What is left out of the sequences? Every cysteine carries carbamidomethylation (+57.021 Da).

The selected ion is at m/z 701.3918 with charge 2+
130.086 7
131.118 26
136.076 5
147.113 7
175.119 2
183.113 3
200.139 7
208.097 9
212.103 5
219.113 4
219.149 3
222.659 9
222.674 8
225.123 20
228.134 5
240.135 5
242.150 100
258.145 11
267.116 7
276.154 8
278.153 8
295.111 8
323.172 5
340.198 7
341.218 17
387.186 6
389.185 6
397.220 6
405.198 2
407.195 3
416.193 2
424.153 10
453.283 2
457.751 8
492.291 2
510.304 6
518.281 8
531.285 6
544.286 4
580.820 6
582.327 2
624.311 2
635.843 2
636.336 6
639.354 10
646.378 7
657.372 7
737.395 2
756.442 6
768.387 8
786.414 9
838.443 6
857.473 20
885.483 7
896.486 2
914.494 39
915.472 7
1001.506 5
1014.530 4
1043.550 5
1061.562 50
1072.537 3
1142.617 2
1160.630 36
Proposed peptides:
1. LQVFGPNKLEEK (confident, 99%)
Theoretical neutral mass: 1400.7664 Da; Precursor mass error: +1.9 ppm; Cleavages seen: 9 of 11; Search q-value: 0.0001; Residues whose order the peaks leave open: L1-Q2, P6-N7
Labelled peaks: b2 at 242.150, y9 at 1061.562, y8 at 914.494, y10 at 1160.630, b2-NH3 at 225.123, y7 at 857.473, b3 at 341.218, y2-H2O at 258.145, y2 at 276.154, y4 at 518.281, y8++ at 457.751, QV-CO internal at 200.139, PNK internal at 340.198, y1-NH3 at 130.086, y1 at 147.113, y5 at 646.378, y11-NH3++ at 636.336, y10++ at 580.820, y3-H2O at 387.186, GPNK internal at 397.220, y9++ at 531.285, PN internal at 212.103, y9-H2O at 1043.550, QV internal at 228.134, y10-H2O at 1142.617, y8-H2O at 896.486, y11-H2O++ at 635.843, PNKLE internal at 582.327, y3 at 405.198, PNKL internal at 453.283, FGPN internal at 416.193

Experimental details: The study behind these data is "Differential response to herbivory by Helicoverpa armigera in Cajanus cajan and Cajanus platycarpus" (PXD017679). Taxonomy: Cajanus cajan. The sample: material: leaf. The peptides result from digestion with trypsin. The experiment used Q Exactive HF as its mass spectrometer.